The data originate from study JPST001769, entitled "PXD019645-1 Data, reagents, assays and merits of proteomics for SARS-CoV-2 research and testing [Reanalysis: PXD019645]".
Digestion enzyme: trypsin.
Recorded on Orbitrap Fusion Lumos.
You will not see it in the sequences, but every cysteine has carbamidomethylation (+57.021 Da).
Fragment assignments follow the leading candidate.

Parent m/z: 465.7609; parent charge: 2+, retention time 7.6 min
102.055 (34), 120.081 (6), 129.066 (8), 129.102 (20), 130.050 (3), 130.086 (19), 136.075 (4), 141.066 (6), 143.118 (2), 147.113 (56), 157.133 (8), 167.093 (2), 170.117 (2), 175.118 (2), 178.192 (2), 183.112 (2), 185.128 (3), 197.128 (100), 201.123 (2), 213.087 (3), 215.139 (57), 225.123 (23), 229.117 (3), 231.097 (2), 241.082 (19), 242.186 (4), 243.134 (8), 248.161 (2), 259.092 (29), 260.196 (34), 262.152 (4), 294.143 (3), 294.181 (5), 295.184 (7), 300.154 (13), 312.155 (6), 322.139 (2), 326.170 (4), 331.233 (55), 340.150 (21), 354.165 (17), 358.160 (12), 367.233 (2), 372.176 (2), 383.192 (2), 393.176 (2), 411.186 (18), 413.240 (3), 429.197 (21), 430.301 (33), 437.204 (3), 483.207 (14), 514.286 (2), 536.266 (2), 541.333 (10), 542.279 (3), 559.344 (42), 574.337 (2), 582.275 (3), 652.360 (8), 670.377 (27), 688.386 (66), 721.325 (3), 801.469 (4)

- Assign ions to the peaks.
  y_1 +K (147.113), y_2 +I (260.196), y_3 +A (331.233), y_4 +V (430.301), y_5 +E (559.344), y_6 +E (688.386), y_7 +L (801.469), b_2 +EL (243.134), b_3 +E (372.176), y_1-H2O (129.102), y_1-NH3 (130.086), y_2-H2O (242.186), y_5-H2O (541.333), y_6-H2O (670.377), b_2-H2O (225.123), b_3-H2O (354.165), b_4-H2O (483.207), b_5-H2O (582.275), a_1 (102.055), a_2 (215.139), internal-AI-CO (157.133), internal-AI (185.128), internal-EV-CO (201.123), internal-EV (229.117), internal-EE-CO (231.097), internal-EE-H2O (241.082), internal-EE (259.092), internal-EVA (300.154), internal-EEV-H2O (340.150), internal-EEV (358.160), internal-EVAI (413.240), internal-EEVA (429.197)

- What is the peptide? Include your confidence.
  ELEEVAIK 99%

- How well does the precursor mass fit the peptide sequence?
  Error +0.3 ppm vs. calculated m/z 465.7608.

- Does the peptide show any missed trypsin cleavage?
  None present.

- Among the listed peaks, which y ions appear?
  y1, y2, y3, y4, y5, y6 and y7.

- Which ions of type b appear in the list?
  b2 and b3.